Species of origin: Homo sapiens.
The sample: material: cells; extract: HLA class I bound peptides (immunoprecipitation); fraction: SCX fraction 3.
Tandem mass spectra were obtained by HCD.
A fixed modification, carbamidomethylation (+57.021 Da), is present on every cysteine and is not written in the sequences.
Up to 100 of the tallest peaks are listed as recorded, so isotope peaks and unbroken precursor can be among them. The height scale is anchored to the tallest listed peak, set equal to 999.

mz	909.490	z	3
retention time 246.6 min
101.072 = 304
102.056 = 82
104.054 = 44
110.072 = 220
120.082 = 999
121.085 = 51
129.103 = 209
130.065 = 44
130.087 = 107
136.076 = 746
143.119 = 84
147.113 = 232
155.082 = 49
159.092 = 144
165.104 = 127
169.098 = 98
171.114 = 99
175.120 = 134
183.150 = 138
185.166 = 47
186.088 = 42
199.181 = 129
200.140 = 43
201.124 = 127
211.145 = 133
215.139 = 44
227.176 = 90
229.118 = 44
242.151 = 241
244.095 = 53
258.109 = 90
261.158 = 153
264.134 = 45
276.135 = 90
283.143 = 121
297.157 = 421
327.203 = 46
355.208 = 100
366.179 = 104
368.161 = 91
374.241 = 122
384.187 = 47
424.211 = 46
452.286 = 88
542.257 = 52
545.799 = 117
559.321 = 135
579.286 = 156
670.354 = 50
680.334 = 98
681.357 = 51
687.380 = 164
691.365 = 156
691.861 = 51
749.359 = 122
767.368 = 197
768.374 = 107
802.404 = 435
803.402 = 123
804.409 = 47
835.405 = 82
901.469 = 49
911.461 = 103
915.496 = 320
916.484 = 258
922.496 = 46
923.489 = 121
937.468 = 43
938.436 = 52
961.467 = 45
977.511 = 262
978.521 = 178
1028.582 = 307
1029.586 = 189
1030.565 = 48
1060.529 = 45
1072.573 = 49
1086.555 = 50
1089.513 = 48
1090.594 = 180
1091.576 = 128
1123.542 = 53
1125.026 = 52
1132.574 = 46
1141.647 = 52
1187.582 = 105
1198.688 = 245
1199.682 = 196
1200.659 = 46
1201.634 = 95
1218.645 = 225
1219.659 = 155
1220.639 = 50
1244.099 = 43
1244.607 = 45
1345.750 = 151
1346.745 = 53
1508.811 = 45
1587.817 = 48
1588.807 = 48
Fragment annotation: 147.113 = y1 +K; 261.158 = y2 +N; 374.241 = y3 +L; 559.321 = y5 +GQ; 687.380 = y6 +Q; 802.404 = y7 +D; 915.496 = y8 +L; 1028.582 = y9 +L; 1141.647 = y10 +I; 1198.688 = y11 +G; 1345.750 = y12 +F; 1508.811 = y13 +Y; 169.098 = b2 +PA; 297.157 = b3 +Q; 579.286 = b6 +PGQ; 680.334 = b7 +T; 767.368 = b8 +S; 977.511 = b10 +PL; 1090.594 = b11 +L; 1218.645 = b12 +Q; 129.103 = y1-H2O; 130.087 = y1-NH3; 670.354 = y6-NH3; 749.359 = b8-H2O; 1072.573 = b11-H2O; 1200.659 = b12-H2O; 1201.634 = b12-NH3; 143.119 = GI-CO internal; 155.082 = PG internal; 171.114 = GI internal; 183.150 = PL-CO internal; 186.088 = GQ internal; 199.181 = LL-CO internal; 201.124 = LD-CO internal; 211.145 = PL internal; 227.176 = LL internal; 229.118 = LD internal; 242.151 = LQ internal; 244.095 = DQ internal; 283.143 = QPG internal; 368.161 = YFG internal; 384.187 = PGQT internal; 452.286 = PLLQ internal; 101.072 = immonium Q; 120.082 = immonium F; 136.076 = immonium Y; 121.085 = immonium F 13C; 768.374 = b8 13C; 803.402 = y7 13C; 804.409 = y7 13C2; 978.521 = b10 13C; 1029.586 = y9 13C; 1199.682 = y11 13C; 1219.659 = b12 13C; 1346.745 = y12 13C
Proposed sequence: PAQPGQTSPLLQYFGILLDQGQLNK
Estimated confidence: high
Other candidates: none
Modifications: none | Matched intensity: 73% | Bonds covered: 19 of 24 | Neutral mass: 2725.448 Da